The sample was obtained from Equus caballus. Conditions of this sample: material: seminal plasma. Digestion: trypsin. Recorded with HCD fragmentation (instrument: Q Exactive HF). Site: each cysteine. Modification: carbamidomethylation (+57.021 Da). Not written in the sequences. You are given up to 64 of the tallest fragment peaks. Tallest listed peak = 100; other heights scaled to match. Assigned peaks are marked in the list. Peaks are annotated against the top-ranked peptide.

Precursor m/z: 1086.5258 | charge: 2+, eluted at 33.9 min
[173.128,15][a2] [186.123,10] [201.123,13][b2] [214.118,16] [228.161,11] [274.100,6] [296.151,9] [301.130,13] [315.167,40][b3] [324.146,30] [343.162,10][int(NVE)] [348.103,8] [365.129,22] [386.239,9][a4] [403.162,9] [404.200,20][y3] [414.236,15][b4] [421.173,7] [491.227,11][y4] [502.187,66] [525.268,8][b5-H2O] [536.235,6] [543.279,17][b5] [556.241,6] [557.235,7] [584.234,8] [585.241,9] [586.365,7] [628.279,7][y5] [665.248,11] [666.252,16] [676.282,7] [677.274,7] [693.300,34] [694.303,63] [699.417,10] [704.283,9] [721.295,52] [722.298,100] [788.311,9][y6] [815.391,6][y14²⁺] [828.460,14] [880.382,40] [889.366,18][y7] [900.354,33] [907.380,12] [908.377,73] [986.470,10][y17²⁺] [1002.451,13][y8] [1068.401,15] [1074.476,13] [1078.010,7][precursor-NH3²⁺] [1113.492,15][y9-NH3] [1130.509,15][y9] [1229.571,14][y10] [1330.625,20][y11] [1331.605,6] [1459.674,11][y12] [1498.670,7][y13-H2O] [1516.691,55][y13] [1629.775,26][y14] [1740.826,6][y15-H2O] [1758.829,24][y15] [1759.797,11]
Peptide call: TVNVELGETVQLTCHSPCK
Confidence: secure
Alternatives: nothing close
Modifications: only the fixed ones
Chemical formula: C90H150N26O32S2
Monoisotopic mass: 2171.0351 Da
Matched intensity: 35%
Cleavages seen: 15 of 18
Protein's organism: Equus caballus
Residues the ladder does not order: T1-V2, P17-K19